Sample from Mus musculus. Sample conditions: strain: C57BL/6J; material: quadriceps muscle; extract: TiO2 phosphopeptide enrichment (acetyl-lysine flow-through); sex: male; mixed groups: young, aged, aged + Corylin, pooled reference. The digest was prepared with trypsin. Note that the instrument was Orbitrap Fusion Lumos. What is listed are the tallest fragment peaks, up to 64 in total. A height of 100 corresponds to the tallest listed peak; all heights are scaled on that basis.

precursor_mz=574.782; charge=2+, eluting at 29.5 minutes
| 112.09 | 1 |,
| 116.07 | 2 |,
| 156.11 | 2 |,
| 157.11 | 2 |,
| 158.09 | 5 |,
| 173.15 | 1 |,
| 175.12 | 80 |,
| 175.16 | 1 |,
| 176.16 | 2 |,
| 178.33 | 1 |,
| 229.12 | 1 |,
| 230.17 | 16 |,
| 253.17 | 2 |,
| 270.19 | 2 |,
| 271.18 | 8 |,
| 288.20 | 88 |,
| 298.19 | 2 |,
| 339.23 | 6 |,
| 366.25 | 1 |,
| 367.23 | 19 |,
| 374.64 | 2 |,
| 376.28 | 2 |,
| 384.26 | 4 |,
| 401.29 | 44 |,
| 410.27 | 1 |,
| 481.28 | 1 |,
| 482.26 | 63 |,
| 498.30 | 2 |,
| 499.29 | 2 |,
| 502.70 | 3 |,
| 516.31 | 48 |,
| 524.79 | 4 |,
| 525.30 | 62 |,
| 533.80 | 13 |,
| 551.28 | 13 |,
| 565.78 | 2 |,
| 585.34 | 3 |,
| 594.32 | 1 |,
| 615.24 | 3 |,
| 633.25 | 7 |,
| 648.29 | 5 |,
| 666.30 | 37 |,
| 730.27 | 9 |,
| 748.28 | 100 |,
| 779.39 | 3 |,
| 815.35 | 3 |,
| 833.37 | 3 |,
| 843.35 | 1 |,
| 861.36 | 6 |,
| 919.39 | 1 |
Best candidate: [+229.1629]-HDC[+47.9847]DLLR, probability 90%
Modified residues: a TMT 6/10/11-plex tag on the N-terminus and trioxidation on C3
Elemental formula: C43[13C]4H78N13[15N]O17S
Calculated mass: 1147.5495 Da
Share of listed intensity explained: 76%
Backbone bonds with an ion: 6 of 6
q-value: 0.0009
Measured neutral mass: 1147.549 Da
Stretches of unproven order: none
Assignments:
112.09	imm R-NH3
157.11	y1-H2O+
158.09	y1-NH3+
175.12	y1+
229.12	int(DL)
230.17	intact tag
270.19	y2-H2O+
271.18	y2-NH3+
288.20	y2+
339.23	a1+
367.23	b1+
374.64	b4++
384.26	y3-NH3+
401.29	y3+
482.26	b2+
498.30	y4-H2O+
499.29	y4-NH3+
516.31	y4+
565.78	parent-H2O++
615.24	b3-H2O+
633.25	b3+
730.27	b4-H2O+
748.28	b4+
833.37	a5+
843.35	b5-H2O+
861.36	b5+